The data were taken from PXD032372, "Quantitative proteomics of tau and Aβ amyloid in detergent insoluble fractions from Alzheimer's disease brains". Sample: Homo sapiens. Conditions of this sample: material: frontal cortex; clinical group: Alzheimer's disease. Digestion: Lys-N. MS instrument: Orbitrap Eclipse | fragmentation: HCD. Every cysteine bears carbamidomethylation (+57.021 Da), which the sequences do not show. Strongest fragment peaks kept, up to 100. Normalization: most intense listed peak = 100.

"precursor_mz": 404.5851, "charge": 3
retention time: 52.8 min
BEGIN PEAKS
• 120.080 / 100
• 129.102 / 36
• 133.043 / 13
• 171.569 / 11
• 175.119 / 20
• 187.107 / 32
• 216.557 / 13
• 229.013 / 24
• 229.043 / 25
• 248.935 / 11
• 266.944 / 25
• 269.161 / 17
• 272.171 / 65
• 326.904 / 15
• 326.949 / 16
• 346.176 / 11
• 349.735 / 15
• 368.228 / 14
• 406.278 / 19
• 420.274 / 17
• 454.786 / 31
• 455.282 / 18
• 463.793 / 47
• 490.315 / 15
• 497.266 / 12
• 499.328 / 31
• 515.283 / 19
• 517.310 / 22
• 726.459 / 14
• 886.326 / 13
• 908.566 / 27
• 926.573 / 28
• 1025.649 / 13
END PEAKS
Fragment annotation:
* 187.107 = y2+ +AP
* 726.459 = b6+
* 420.274 = b7++ +L
* 926.573 = b8+ +S
* 463.793 = b8++
* 1025.649 = b9+ +V
* 908.566 = b8-H2O+
* 454.786 = b8-H2O++
* 455.282 = b8-NH3++
Match: KLRQSLLSVAP
Conf.: 0.90
Modified residues: none; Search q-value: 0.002; Protein match: 4-aminobutyrate aminotransferase, mitochondrial (ABAT, P80404); Neutral mass: 1210.733 Da